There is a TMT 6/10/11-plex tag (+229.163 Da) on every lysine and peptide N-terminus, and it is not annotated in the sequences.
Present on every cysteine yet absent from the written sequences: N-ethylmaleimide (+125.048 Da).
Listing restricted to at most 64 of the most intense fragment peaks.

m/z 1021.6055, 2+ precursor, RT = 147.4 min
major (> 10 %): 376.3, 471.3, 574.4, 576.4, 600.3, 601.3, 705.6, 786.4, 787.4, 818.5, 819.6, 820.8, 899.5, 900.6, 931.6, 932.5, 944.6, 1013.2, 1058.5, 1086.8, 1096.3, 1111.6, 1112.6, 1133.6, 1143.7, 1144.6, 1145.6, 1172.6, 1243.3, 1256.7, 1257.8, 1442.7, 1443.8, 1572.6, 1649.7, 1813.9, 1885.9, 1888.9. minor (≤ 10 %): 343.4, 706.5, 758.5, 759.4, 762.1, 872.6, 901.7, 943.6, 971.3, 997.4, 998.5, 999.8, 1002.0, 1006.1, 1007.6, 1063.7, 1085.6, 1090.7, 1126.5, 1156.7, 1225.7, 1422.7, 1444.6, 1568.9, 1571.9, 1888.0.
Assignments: 376.3: y1 | 576.4: y3 | 705.6: y4 | 818.5: y5 | 931.6: y6 | 1143.7: y8 | 1256.7: y9 | 1442.7: y10 | 1571.9: y11 | 343.4: b1 | 471.3: b2 | 600.3: b3 | 786.4: b4 | 899.5: b5 | 1111.6: b7 | 758.5: a4 | 601.3: b3+i | 787.4: b4+i
Suggested sequence: LQEWLPDLLETVK
Chance of being right: 99%
PTMs: only the fixed ones; Calculated monoisotopic mass: 2041.1865 Da; Share of listed intensity explained: 36%; Cleavages seen: 10 of 12; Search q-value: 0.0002; Residues whose order the peaks leave open: P6-D7, T11-V12

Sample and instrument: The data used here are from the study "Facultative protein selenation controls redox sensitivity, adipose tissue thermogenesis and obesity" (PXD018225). The sample comes from Mus musculus. Digestion enzyme: trypsin. Fragmentation by CID; spectra measured on LTQ Orbitrap Velos. The fragment scans are low resolution (about ±0.5 m/z).